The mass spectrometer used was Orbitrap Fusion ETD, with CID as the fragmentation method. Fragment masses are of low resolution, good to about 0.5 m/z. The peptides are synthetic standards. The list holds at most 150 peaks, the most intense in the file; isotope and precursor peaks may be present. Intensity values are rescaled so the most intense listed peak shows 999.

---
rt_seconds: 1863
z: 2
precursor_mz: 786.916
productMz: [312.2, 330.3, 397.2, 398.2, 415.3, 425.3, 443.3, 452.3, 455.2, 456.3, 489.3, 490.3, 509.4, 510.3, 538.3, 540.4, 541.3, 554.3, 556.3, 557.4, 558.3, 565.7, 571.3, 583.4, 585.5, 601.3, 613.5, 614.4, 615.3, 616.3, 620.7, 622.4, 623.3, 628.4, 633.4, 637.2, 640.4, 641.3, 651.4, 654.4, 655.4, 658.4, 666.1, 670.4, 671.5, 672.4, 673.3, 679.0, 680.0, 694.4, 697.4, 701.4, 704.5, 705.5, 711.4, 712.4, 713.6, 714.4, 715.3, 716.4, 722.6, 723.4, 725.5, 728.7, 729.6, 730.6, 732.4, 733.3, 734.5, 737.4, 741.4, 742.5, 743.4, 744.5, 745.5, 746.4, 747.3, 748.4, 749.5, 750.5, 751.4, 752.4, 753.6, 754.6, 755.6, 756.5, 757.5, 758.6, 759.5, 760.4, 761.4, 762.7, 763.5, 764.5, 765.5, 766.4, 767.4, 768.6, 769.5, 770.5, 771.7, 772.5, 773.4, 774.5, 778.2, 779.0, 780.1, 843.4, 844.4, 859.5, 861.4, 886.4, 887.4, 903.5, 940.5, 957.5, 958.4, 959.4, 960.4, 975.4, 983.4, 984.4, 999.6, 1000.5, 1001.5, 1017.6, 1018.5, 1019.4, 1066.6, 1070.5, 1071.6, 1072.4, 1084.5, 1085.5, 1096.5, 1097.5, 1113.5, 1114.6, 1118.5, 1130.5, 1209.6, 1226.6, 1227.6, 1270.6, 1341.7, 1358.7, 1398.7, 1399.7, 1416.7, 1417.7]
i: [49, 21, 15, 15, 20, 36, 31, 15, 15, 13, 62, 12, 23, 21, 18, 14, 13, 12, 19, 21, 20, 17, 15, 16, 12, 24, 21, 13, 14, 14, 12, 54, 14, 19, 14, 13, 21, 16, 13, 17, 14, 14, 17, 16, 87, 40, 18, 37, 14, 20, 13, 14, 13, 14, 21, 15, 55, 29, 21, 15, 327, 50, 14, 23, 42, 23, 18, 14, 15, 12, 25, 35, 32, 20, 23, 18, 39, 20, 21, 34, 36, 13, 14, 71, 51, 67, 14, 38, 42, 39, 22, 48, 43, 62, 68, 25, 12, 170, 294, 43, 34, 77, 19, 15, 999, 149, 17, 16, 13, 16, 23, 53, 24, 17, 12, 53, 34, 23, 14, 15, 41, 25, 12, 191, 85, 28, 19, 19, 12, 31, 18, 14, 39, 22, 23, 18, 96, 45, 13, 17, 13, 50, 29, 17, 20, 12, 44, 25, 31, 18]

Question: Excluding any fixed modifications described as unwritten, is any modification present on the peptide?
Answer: No, there is none to report.

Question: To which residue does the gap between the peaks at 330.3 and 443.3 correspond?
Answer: The two peaks differ by 113.0; this matches leucine or isoleucine (L/I), residue mass 113.1.

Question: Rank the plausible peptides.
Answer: ESILINNGSRWAGR (99%)

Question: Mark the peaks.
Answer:
312.2 → b3-H2O
330.3 → b3
415.3 → a4
425.3 → b4-H2O
443.3 → b4
489.3 → y4
490.3 → y4 isotope
671.5 → b12++
722.6 → y13++
772.5 → y7-NH3
773.4 → y7-NH3 isotope
778.2 → precursor-H2O++
886.4 → y8-NH3
887.4 → y8-NH3 isotope
1000.5 → y9-NH3
1001.5 → y9-NH3 isotope
1017.6 → y9
1018.5 → y9 isotope
1084.5 → b10
1085.5 → b10 isotope
1113.5 → y10-NH3
1114.6 → y10-NH3 isotope
1226.6 → y11-NH3
1227.6 → y11-NH3 isotope
1398.7 → b13
1399.7 → b13 isotope